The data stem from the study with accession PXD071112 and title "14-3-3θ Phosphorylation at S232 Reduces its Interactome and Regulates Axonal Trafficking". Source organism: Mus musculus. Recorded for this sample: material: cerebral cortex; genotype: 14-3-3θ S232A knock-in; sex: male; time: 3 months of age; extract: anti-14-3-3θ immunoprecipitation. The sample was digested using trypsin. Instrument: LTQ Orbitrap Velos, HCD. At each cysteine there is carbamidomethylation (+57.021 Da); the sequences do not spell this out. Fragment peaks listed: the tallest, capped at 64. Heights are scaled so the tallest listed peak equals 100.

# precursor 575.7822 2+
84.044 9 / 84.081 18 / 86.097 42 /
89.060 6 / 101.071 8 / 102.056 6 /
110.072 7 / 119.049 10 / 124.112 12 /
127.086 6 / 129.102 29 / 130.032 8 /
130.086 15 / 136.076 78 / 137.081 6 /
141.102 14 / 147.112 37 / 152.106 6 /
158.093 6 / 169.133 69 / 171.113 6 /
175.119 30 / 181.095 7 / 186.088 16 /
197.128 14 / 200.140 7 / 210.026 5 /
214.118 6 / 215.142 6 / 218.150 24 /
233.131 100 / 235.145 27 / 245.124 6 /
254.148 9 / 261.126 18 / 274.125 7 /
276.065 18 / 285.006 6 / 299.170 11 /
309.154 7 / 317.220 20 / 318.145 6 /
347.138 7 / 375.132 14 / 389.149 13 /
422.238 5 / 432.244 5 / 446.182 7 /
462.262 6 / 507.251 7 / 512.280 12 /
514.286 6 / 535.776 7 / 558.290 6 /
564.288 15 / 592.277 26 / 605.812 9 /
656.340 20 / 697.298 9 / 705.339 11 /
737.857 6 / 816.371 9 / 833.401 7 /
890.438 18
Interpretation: M(+15.99)IGQICDVAK [99%]
Modifications: oxidation on M1 | Chemical formula: C47H83N13O16S2 | Mass error: -2.1 ppm | Share of listed intensity explained: 46% | Bond coverage: 7 of 9 | Species: Mus musculus | Observed mass: 1149.550 Da | Stretches of unproven order: M1-I2, Q4-I5
Ions assigned: 233.131 (a2), 86.097 (imm(L/I)), 147.112 (y1), 129.102 (y1-H2O), 592.277 (y5), 218.150 (y2), 317.220 (y3), 261.126 (b2), 890.438 (y8), 84.081 (imm(K-NH3)), 130.086 (y1-NH3), 375.132 (int CDV), 197.128 (b2-CH4SO), 389.149 (int ICD), 299.170 (int IGQ), 254.148 (b3-CH4SO), 84.044 (imm(Q-NH3)), 101.071 (imm(Q)), 200.140 (y2-H2O), 318.145 (b3), 432.244 (y4)